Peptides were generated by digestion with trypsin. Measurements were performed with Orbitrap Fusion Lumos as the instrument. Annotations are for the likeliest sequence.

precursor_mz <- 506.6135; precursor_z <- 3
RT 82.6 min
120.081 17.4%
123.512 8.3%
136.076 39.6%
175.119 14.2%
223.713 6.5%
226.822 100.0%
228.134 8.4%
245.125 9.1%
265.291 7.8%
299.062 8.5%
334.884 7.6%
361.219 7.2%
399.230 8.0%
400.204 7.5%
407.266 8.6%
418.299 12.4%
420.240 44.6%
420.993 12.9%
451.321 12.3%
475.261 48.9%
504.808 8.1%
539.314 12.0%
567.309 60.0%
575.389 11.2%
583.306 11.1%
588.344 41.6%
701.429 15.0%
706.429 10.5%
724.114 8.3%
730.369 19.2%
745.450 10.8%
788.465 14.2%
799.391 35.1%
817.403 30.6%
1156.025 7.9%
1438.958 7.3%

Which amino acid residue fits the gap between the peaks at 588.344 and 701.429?
For a gap of 113.085, the match is leucine or isoleucine (L/I), with residue mass 113.084.

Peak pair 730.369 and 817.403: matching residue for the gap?
Observed difference: 87.034. Matching residue: serine (S). Residue mass: 87.032.

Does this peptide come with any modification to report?
Yes. To report: a TMTpro tag on the N-terminus.

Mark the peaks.
175.119 -> y1 +R; 361.219 -> y3 +VS; 475.261 -> y4 +N; 588.344 -> y5 +L; 701.429 -> y6 +L; 788.465 -> y7 +S; 420.240 -> b1 +[TMTpro]-D; 567.309 -> b2 +F; 730.369 -> b3 +Y; 817.403 -> b4 +S; 245.125 -> y2-NH3; 799.391 -> b4-H2O; 539.314 -> a2; 228.134 -> internal-LN; 120.081 -> imm F; 136.076 -> imm Y

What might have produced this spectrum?
[TMTpro]-DFYSLLNVSR
Assignment confidence: 99%
Close rivals: none

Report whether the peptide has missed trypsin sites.
No missed cleavages.

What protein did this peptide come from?
Chaperone protein DnaJ (dnaJ, Q6MGQ2), residues 5 to 14.

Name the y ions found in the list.
y1, y3, y4, y5, y6 and y7.

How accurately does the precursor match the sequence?
Calculated m/z 506.6143 implies an error of -1.6 ppm.